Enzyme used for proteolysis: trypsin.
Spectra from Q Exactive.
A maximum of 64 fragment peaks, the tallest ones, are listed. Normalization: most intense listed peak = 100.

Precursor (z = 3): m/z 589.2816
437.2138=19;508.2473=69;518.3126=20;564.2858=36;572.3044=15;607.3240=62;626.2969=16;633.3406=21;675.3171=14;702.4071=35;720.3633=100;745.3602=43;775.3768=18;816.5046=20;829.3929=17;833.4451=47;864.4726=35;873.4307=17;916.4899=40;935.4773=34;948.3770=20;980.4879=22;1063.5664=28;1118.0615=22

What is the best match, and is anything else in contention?
- FESQFFM[Oxidation]ISDTNKR | very strong, 99%

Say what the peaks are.
ion	m/z
y_4	518.31
y_5	633.34
y_6	720.36
y_7	833.45
y_8	980.49
y_9++	564.29
y_12++	745.36
y_8-CH4SO	916.49

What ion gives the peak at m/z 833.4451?
m/z 833.4451 represents y_7, namely the last 7 residues (ISDTNKR), charge 1+.

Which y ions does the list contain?
y4, y5, y6, y7, y8, y9 and y12.